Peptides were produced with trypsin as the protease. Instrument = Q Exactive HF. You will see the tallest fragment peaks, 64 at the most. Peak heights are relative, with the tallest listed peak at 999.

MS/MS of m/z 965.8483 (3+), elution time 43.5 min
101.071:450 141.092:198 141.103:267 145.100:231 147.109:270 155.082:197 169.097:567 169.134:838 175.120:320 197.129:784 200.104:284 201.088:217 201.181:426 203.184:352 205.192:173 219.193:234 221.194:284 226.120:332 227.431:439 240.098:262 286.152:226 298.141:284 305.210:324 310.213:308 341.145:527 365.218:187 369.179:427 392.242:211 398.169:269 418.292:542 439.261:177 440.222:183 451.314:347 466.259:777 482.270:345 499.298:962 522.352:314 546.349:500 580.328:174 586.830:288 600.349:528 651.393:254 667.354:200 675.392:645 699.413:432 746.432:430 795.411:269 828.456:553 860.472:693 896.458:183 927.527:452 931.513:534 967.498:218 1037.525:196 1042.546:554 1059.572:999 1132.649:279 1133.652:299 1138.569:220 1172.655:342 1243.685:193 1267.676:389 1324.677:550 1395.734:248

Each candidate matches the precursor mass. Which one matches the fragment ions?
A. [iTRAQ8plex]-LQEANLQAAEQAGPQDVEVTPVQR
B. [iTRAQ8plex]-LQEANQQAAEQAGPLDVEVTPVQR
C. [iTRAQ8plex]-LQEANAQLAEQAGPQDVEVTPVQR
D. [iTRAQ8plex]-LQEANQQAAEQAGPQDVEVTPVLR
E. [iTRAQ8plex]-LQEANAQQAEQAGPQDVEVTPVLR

Option C. b and y ions matched: 17 for A, 12 for B, 19 for C, 6 for D and 8 for E.

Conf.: good, 90%
Assignments: immonium Q 101.071 | int GP 155.082 | int PV-28 169.134 | y1 175.120 | int PV 197.129 | int AQ 200.104 | int EA 201.088 | int PQ 226.120 | y2-17 286.152 | tag ion 305.210 | int PQD 341.145 | int GPQD 398.169 | b1 418.292 | y4-17 482.270 | y4 499.298 | b2 546.349 | y5 600.349 | b3 675.392 | y6 699.413 | b4 746.432 | y7 828.456 | b5 860.472 | y8 927.527 | b6 931.513 | y9 1042.546 | b7 1059.572 | b8 1172.655 | b9 1243.685 | y11 1267.676 | y12 1324.677 | y13 1395.734